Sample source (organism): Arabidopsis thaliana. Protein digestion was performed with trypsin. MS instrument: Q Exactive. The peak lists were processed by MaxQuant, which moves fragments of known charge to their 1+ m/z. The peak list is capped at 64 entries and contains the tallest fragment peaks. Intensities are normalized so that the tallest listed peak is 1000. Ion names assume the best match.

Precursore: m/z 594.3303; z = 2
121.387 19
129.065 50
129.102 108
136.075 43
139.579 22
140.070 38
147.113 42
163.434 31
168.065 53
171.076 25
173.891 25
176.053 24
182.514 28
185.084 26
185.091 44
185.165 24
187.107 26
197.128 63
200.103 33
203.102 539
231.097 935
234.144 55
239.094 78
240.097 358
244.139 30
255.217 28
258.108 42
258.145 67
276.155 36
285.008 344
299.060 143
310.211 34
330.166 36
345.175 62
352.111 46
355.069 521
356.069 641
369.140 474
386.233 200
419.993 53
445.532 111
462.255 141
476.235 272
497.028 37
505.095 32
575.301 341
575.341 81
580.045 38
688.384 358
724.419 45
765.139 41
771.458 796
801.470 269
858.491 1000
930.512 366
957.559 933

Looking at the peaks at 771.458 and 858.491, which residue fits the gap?
The step is 87.033; serine (S) has residue mass 87.032 and matches it.

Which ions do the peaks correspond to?
129.102,y_1-H2O
147.113,y_1
185.091,internal-SP
187.107,internal-VS
197.128,internal-PV
203.102,a_2
231.097,b_2
234.144,y_2
310.211,internal-PVI
330.166,b_3
345.175,y_3-H2O
386.233,y_7²⁺
462.255,y_4
575.341,y_5
771.458,y_7
858.491,y_8
957.559,y_9

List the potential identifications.
* TEVSPVIVESK, almost certain, 99%

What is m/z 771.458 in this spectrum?
The ion y_7 accounts for m/z 771.458: the last 7 residues (PVIVESK), charge 1+.

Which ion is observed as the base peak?
The peak at m/z 858.491 is assigned to y_8, which represents the last 8 residues (SPVIVESK), charge 1+.